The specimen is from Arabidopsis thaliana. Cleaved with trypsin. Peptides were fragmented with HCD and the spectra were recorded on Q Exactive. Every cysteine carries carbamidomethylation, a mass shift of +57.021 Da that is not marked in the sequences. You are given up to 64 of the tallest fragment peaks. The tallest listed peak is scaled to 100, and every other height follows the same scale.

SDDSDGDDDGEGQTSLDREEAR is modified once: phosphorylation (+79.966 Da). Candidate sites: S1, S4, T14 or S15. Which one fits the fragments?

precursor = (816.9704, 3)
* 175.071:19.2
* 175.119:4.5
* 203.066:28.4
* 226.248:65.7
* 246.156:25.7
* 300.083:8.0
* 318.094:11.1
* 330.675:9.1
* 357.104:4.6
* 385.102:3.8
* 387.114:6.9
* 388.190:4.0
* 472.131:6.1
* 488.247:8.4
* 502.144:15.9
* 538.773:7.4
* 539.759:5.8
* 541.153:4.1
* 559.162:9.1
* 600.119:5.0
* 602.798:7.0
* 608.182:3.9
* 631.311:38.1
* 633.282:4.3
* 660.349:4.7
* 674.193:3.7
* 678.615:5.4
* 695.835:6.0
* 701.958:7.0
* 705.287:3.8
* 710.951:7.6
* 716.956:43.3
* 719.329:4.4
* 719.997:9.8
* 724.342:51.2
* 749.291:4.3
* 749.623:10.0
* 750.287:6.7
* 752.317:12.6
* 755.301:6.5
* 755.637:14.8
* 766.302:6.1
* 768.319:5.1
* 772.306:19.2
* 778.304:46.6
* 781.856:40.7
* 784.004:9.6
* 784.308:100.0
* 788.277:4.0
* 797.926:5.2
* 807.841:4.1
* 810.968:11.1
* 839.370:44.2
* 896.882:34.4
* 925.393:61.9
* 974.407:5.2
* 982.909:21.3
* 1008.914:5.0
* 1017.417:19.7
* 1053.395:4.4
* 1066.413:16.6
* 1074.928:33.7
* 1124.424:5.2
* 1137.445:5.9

Evidence: b2 at 203.066, b3 at 318.094 and y19²⁺ at 1066.413. Fits S4. Does not fit S1. Modification at S4 explains y13²⁺ at 724.342, y15²⁺ at 839.370 and y17²⁺ at 925.393; modification at T14 does not. Placement on S4 fits y13²⁺ at 724.342, y15²⁺ at 839.370 and y17²⁺ at 925.393; placement on S15 does not. The site is S4, and the peptide is written SDDS[Phospho]DGDDDGEGQTSLDREEAR.

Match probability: 99%
Labelled peaks:
175.071  a2
175.119  y1
203.066  b2
246.156  y2
300.083  b3-H2O
318.094  b3
330.675  y5²⁺
387.114  b4-H3PO4
388.190  y6²⁺
488.247  y8²⁺
502.144  b5-H3PO4
538.773  y9²⁺
559.162  b6-H3PO4
600.119  b5
602.798  y10²⁺
631.311  y11²⁺
660.349  y5
674.193  b7-H3PO4
695.835  y12²⁺
724.342  y13²⁺
781.856  y14²⁺
784.308  precursor-H3PO4³⁺
810.968  precursor-H2O³⁺
839.370  y15²⁺
896.882  y16²⁺
925.393  y17²⁺
982.909  y18²⁺
1017.417  y19-H3PO4²⁺
1053.395  b20-H3PO4²⁺
1066.413  y19²⁺
1074.928  y20-H3PO4²⁺